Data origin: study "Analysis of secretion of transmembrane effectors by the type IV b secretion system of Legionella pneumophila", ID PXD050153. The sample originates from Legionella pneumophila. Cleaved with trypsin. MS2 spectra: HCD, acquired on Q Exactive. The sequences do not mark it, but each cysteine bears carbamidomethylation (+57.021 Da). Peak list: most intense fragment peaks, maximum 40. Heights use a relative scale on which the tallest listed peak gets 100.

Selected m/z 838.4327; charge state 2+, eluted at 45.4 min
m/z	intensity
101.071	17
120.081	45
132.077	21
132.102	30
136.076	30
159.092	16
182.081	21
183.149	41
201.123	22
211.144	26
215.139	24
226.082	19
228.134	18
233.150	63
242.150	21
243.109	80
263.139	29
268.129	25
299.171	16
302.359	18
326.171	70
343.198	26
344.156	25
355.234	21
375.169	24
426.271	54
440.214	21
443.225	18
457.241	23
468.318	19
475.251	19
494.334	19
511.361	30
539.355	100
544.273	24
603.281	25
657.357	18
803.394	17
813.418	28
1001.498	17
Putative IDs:
  TSPIDIM(+15.99)NISINQTL (prob. 0.90)
Calculated mass: 1674.8498 Da
Error: +0.6 ppm
Explained intensity: 34%
Cleavages seen: 4 of 14
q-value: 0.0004
Protein: Protein-export membrane protein SecF (secF, A0A2S6EXV4)
Protein positions: 218-232
Protein's organism: Legionella pneumophila
Observed mass: 1674.851 Da
Order not shown by the fragments: T1-I9, S10-I11, N12-Q13
Peak annotations: immonium Q (101.07), y1 (132.10), y2-H2O (215.14), y2 (233.15), b3-H2O (268.13), int(PID) (326.17), y3-H2O (343.20), int(NQT) (344.16), int(IM(+15.99)N) (375.17), int(SINQ) (443.23), y4-H2O (457.24), y4 (475.25), y6-H2O (657.36), b9 (1001.50)